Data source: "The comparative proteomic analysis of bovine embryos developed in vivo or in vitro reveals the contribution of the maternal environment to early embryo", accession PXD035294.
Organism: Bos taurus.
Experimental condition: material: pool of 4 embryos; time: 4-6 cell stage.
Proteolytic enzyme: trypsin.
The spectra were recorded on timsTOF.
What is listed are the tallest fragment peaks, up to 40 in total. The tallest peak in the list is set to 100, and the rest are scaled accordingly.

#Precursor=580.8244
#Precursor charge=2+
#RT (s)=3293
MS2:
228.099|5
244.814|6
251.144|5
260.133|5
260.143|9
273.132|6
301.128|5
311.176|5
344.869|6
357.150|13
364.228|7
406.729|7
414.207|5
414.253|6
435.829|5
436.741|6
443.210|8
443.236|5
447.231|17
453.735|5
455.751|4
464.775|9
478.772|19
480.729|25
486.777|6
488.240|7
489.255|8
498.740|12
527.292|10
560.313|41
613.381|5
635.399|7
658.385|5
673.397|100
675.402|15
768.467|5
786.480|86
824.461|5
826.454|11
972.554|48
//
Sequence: STWLILHYK
How sure: 99%
Mods: none; Calculated monoisotopic mass: 1159.6390 Da; Bonds covered: 5 of 8; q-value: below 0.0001; Species: Bos taurus; Neutral mass: 1159.634 Da; Residues the ladder does not order: S1-T2, H7-K9
Identified fragments:
ion	m/z
int(HY-CO)	273.132
int(HY)	301.128
b3-H2O	357.150
int(ILH)	364.228
int(LHY)	414.207
y3	447.231
int(ILHY)	527.292
y4	560.313
y5	673.397
y6	786.480
y7	972.554